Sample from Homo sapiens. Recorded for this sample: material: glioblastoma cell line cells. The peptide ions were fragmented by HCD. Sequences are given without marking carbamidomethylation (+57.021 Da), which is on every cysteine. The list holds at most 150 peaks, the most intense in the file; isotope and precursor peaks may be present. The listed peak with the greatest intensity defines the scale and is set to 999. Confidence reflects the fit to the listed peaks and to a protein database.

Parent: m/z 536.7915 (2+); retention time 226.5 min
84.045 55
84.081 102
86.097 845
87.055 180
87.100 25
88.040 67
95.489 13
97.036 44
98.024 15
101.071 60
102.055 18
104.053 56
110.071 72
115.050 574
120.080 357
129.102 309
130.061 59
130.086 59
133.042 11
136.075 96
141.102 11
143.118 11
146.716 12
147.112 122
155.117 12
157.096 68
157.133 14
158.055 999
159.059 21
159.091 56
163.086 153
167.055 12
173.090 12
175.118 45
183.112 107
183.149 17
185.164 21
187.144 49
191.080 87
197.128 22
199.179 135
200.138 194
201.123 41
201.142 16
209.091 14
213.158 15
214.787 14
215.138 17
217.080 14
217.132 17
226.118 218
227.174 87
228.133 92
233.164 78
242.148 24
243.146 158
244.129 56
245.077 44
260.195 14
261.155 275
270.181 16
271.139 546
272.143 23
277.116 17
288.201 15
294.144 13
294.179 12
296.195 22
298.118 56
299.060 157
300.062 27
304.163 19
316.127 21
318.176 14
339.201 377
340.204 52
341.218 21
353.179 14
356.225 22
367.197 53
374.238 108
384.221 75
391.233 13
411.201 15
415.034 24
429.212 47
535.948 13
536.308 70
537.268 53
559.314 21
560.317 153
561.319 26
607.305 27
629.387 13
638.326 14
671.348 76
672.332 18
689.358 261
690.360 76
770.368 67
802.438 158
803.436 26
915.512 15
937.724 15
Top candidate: [Carbamyl]-NLIEWLNK [high]
Mods: carbamylation on the N-terminus | Calculated mass: 1071.5713 Da | Backbone bonds with an ion: 7 of 7 | From protein: Carboxymethylenebutenolidase homolog (CMBL, Q96DG6) | Protein positions: 236-243 | Organism: Homo sapiens | Neutral mass: 1071.568 Da
Peak labels: 158.055 (b1+) | 86.097 (Imm-L/I) | 271.139 (b2+) | 129.102 (y1-H2O+) | 261.155 (y2+) | 689.358 (y5+) | 200.138 (int(LN-CO)) | 87.055 (Imm-N) | 802.438 (y6+) | 243.146 (a2+) | 560.317 (y4+) | 199.179 (int(LI-CO)) | 147.112 (y1+) | 374.238 (y3+) | 84.081 (Imm-K-NH3) | 228.133 (int(LN)) | 227.174 (int(LI)) | 671.348 (y5-H2O+) | 690.360 (y5+ iso1) | 384.221 (b3+) | 130.061 (a1+) | 130.086 (y1-NH3+) | 244.129 (y2-NH3+) | 298.118 (int(EW-H2O)) | 159.091 (Imm-W) | 84.045 (Imm-E-H2O) | 367.197 (b3-NH3+) | 429.212 (int(IEW)) | 561.319 (y4+ iso1) | 803.436 (y6+ iso1) | 87.100 (Imm-L/I iso1) | 272.143 (b2+ iso1) | 356.225 (a3+) | 316.127 (int(EW)) | 159.059 (b1+ iso1) | 102.055 (Imm-E) | 672.332 (y5-NH3+) | 201.142 (int(LN-CO) iso1) | 411.201 (int(IEW-H2O))